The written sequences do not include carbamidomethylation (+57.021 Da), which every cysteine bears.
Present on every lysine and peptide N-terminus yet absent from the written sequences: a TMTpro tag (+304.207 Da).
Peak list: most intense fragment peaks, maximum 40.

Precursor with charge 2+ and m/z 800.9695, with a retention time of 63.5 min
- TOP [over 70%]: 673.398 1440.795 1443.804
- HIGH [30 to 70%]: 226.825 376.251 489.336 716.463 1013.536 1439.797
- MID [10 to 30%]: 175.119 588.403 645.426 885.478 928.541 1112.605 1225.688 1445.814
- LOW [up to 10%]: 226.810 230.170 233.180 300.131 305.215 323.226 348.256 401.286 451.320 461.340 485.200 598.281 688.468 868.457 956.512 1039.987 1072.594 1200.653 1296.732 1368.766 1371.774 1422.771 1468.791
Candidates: {"ALVGAPDGSQIIR": 0.99}
Chemical formula: C64[13C]7H122N18[15N]2O21
Explained intensity: 56%
Neutral mass: 1599.924 Da
Assignments:
175.119,y1
401.286,y3
673.398,y6
885.478,y8
956.512,y9
1013.536,y10
1112.605,y11
1225.688,y12
376.251,b1
489.336,b2
588.403,b3
645.426,b4
716.463,b5
928.541,b7
1072.594,b9
1200.653,b10
868.457,y8-NH3
348.256,a1
461.340,a2
688.468,a5
485.200,int(PDGSQ)
598.281,int(PDGSQI)
305.215,cleaved tag

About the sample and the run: Peptides were generated by digestion with trypsin. Measured on Orbitrap Fusion Lumos.